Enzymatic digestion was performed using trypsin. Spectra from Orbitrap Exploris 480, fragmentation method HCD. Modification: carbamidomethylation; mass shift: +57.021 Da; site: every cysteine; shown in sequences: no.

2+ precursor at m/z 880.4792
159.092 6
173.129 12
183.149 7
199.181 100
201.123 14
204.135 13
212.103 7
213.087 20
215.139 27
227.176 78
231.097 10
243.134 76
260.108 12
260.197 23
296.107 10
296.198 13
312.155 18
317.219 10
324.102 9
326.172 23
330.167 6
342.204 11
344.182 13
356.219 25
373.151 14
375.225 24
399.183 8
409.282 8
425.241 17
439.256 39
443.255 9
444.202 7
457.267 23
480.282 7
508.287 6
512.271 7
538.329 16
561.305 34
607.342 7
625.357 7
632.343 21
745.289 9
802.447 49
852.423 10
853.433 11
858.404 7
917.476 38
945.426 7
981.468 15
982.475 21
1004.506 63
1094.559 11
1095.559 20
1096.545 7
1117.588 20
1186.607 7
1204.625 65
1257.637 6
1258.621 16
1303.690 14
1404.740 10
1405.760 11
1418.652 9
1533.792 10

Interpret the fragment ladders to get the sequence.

Taking the precursor at m/z 880.4792 with its charge of 2+, we get a neutral mass of 1758.944 Da.

y ladder as read from the C-terminus, with water plus a proton (19.018) as the base:
y2 260.197: +241.179 = tentatively K + L/I, order unknown
y3 375.225: +115.028 = D
y4 561.305: +186.080 = W
y5 632.343: +71.038 = A
y7 802.447: +170.104 = tentatively A + V, or G + L/I, order unknown
y8 917.476: +115.029 = a mass that would fit D
y9 1004.506: +87.030 = S
y10 1117.588: +113.082 = L/I
y11 1204.625: +87.037 = S
y12 1303.690: +99.065 = V
y13 1404.740: +101.050 = T
y14 1533.792: +129.052 = E
The last y ion falls 226.16 short of MH+, which corresponds to a mass that would fit L/I + L/I

Starting from a proton (1.007), the b series reads from the N-terminus:
b2 227.176: +226.169 = a mass that would fit L/I + L/I
b3 356.219: +129.043 = E
b4 457.267: +101.048 = T

These singly charged ions give only part of the sequence: {226.169}ETVSLS{115.029}{170.104}AWD{241.179}. L stands for leucine or isoleucine, which have the same mass.

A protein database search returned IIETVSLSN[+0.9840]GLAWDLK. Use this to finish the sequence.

Gap 226.169 -> II (226.168)
Gap 115.029 -> N[+0.9840] (115.027)
Gap 170.104 -> GL (170.106)
Gap 241.179 -> LK (241.179)
Its calculated mass is 1758.940 Da, and the precursor gives 1758.944.

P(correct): 0.99
Labelled peaks: {"a2": 199.181, "b2": 227.176, "internal-IE": 243.134, "y11": 1204.625, "y9": 1004.506, "y7": 802.447, "b4-H2O": 439.256, "y8": 917.476, "y4": 561.305, "internal-IE-CO": 215.139, "b3": 356.219, "y3": 375.225, "internal-IET-H2O": 326.172, "y2": 260.197, "b4": 457.267, "y5": 632.343, "internal-ET-H2O": 213.087, "y10": 1117.588, "internal-ETV-H2O": 312.155, "b5-H2O": 538.329, "internal-AWD": 373.151, "internal-TV": 201.123, "y12": 1303.690, "internal-IET": 344.182, "internal-TV-CO": 173.129, "y13": 1404.740, "y14": 1533.792, "internal-ET": 231.097, "internal-IETV": 443.255, "b6-H2O": 625.357, "y11-H2O": 1186.607, "imm W": 159.092, "internal-ETV": 330.167}